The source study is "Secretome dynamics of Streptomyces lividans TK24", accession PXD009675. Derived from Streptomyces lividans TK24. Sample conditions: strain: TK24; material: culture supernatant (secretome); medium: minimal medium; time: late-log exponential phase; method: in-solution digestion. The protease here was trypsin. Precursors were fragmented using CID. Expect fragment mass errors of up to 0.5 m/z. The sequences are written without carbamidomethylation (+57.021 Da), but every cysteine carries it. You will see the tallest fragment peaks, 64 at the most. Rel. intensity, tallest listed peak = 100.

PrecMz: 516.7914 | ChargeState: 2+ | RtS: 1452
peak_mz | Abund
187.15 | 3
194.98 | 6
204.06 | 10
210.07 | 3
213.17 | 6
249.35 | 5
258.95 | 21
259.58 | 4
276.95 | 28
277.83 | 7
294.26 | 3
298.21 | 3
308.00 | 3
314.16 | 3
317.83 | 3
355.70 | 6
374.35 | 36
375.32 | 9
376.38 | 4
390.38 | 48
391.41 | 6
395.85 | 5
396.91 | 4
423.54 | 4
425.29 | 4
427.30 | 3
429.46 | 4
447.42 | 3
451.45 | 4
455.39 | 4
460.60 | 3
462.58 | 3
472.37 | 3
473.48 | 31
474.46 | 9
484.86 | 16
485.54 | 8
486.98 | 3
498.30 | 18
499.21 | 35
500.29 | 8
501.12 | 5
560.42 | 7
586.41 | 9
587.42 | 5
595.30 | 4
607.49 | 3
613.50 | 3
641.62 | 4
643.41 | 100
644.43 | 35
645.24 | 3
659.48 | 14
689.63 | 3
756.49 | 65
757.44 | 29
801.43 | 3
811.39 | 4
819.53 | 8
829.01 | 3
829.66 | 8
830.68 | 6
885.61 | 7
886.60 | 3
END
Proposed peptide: M(+15.99)ELGLVGLGK, 99%
PTMs: oxidation on M1
Calculated mass: 1031.5685 Da
Mass error: -0.3 ppm
Bond coverage: 7 of 9
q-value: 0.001
Source protein: 6-phosphogluconate dehydrogenase (SLIV_18875, A0ABN4DVA8)
Species: Streptomyces lividans
Observed mass: 1031.568 Da
Fragment assignments:
187.15: y2-NH3
204.06: y2
258.95: b2-H2O
276.95: b2
374.35: y4
375.32: y4 isotope
390.38: b3
391.41: b3 isotope
447.42: b4
473.48: y5
474.46: y5 isotope
560.42: b5
586.41: y6
643.41: y7
644.43: y7 isotope
659.48: b6
756.49: y8
757.44: y8 isotope
829.66: b8
885.61: y9